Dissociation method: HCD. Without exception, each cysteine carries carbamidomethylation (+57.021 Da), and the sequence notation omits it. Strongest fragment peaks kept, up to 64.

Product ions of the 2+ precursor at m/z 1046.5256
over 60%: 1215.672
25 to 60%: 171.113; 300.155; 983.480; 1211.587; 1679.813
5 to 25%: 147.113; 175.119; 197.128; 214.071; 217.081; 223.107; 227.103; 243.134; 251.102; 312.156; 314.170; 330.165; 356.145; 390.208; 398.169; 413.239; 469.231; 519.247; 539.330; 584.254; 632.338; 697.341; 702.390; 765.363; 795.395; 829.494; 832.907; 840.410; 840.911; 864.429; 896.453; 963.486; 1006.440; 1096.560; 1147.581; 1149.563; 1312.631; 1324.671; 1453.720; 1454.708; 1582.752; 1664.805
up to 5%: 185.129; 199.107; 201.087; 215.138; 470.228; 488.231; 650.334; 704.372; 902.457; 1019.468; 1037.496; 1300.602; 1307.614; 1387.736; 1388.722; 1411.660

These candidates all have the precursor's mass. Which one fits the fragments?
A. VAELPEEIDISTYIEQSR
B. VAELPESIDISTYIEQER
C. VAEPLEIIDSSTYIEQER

A, sequence VAELPEEIDISTYIEQSR. b and y ions matched to peaks: 17 for A, 8 for B and 5 for C.

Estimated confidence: 99%
Fragment matches: y14 = 1679.81, b3 = 300.16, y8 = 983.48, b2 = 171.11, y10 = 1211.59, PEE internal = 356.15, y9 = 1096.56, y14++ isotope = 840.91, PEEID internal = 584.25, y11 = 1324.67, y14++ = 840.41, ELPE internal = 469.23, PE internal = 227.10, b4 = 413.24, y1 = 175.12, y6 = 795.40, y4 = 519.25, y12 = 1453.72, y7 = 896.45, AEL internal = 314.17, y5 = 632.34, y13 = 1582.75, PEEIDI internal = 697.34, y3 = 390.21, EL internal = 243.13, PE-CO internal = 199.11, AE internal = 201.09, EL-CO internal = 215.14